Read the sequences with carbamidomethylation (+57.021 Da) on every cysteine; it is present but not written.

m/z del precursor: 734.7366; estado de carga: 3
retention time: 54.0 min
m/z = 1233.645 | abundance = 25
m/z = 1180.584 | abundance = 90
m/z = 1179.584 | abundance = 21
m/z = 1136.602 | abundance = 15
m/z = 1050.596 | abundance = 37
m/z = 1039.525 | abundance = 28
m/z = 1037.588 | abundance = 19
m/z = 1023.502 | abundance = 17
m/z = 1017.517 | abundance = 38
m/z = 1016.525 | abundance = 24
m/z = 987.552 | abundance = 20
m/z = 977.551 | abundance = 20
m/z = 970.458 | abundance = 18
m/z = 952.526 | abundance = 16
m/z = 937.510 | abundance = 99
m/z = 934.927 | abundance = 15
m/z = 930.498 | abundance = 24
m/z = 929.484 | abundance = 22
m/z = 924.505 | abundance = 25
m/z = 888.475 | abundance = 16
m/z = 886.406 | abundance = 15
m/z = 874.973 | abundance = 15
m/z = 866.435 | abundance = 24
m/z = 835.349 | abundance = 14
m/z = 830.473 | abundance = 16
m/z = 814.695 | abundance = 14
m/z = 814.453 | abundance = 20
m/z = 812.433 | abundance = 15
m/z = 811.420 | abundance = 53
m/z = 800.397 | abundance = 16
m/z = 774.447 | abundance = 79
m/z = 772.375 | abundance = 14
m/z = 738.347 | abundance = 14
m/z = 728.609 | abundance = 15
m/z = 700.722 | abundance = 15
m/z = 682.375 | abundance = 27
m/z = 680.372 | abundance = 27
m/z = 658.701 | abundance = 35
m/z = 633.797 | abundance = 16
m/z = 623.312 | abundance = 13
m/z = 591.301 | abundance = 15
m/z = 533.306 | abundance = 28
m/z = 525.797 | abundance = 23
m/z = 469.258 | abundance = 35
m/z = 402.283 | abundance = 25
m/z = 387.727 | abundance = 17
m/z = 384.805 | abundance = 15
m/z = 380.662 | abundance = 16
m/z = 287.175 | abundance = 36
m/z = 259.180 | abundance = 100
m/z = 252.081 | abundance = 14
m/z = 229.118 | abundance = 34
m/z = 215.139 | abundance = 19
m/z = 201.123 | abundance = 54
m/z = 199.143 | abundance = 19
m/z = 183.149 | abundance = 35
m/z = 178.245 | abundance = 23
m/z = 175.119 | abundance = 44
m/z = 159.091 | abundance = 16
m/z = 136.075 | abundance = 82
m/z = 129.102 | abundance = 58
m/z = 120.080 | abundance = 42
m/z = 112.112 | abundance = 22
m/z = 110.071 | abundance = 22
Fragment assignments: 175.119 y1 +R; 402.283 y3 +KV; 774.447 y7; 387.727 y7++; 937.510 y8 +Y; 469.258 y8++; 1050.596 y9 +L; 525.797 y9++; 874.973 y15++; 987.552 y17++ +PK; 658.701 y17+++; 229.118 b2 +DI; 682.375 b6; 1039.525 b9 +LDE; 201.123 a2; 136.075 imm(Y)
Plausible peptides:
#1 DIPKEVLDEILYGSLDKVR (prob. 0.99)
Modified residues: none | Molecular formula: C99H164N24O32 | Theoretical neutral mass: 2201.1943 Da | Intensity explained: 36% | Precursor neutral mass: 2201.188 Da | Order not shown by the fragments: D1-I2, P3-K4, E5-V6, L7-E9, G13-D16, K17-V18

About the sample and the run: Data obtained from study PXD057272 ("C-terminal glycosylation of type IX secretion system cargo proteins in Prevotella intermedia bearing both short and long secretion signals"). Source species: Prevotella intermedia ATCC 25611 = DSM 20706. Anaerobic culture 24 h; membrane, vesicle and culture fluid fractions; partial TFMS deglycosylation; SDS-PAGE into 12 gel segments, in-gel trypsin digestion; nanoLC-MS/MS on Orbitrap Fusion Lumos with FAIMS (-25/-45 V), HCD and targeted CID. Recorded for this sample: strain: ATCC 25611; medium: brain-heart infusion and tryptic soy broth with hemin, vitamin K and cysteine; time: 24 h growth. Cleaved with trypsin. The peptides were measured on Orbitrap Fusion Lumos.